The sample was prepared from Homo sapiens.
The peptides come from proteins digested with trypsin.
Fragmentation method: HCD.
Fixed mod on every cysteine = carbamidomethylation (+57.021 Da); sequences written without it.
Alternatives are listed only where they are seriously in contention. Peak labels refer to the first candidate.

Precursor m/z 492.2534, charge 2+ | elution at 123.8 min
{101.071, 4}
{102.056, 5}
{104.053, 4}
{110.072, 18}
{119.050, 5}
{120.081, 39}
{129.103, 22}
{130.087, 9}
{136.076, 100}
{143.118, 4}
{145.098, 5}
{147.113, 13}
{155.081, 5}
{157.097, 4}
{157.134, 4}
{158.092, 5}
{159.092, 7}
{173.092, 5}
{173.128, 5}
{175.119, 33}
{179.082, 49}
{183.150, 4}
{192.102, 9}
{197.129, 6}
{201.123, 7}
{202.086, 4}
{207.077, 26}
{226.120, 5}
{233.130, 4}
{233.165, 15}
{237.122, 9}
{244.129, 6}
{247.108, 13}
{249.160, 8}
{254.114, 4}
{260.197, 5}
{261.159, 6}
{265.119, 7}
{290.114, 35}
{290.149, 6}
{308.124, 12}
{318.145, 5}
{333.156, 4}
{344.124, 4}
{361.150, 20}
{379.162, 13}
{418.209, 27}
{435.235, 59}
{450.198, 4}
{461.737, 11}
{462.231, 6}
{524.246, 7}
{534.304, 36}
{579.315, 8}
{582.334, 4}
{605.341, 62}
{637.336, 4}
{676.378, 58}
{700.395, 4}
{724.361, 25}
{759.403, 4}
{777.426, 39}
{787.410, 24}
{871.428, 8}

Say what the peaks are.
175.119,y1 +R
435.235,y3 +PY
534.304,y4 +V
605.341,y5 +A
676.378,y6 +A
777.426,y7 +T
207.077,b1 +(carb)-Y
308.124,b2 +T
379.162,b3 +A
450.198,b4 +A
158.092,y1-NH3
418.209,y3-NH3
290.114,b2-H2O
361.150,b3-H2O
179.082,a1
145.098,internal TA-CO
155.081,internal TA-H2O
173.092,internal TA
197.129,internal VP
226.120,internal TAA-H2O
244.129,internal TAA
136.076,Y immonium

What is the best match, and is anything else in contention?
(carb)-YTAAVPYR
ID confidence: 0.99

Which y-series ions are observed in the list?
y1, y3, y4, y5, y6 and y7.